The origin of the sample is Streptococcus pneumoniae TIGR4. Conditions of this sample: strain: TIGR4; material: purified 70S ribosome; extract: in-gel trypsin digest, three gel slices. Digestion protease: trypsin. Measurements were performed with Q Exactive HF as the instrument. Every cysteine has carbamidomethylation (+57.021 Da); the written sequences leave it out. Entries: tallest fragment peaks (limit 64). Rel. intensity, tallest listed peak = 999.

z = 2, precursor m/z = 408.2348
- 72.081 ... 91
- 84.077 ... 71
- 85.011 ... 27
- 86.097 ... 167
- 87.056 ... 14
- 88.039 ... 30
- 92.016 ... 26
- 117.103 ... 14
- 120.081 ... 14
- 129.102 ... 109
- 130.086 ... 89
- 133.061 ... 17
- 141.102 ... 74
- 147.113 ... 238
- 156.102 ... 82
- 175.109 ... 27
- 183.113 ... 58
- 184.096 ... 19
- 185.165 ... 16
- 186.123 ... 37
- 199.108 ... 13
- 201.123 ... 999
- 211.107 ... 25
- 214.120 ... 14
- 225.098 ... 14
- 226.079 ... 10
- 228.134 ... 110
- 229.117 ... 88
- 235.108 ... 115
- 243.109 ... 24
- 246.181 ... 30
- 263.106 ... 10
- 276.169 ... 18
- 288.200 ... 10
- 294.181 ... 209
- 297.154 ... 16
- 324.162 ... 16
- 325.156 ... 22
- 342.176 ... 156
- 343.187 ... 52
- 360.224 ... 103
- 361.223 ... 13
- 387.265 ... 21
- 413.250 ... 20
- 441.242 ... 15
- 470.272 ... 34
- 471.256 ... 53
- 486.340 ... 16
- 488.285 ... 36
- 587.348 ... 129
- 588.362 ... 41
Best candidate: DIVQNVK (very high, 98%)
Modified residues: none
Elemental formula: C35H62N10O12
Precursor mass error: +0.2 ppm
Protein match: DNA-directed RNA polymerase subunit beta' (rpoC, Q97NQ8)
Assignments: a2 201.123, y1 147.113, y5++ 294.181, L/I immonium 86.097, int VQN 342.176, y5 587.348, int VQ 228.134, y1-H2O 129.102, y3 360.224, V immonium 72.081, y1-NH3 130.086, b2 229.117, y4-NH3 471.256, int NV-CO 186.123, y4 488.285, y4-H2O 470.272, a1 88.039, y2 246.181, b2-H2O 211.107, int QN 243.109, int VQNV 441.242, N immonium 87.056, int NV 214.120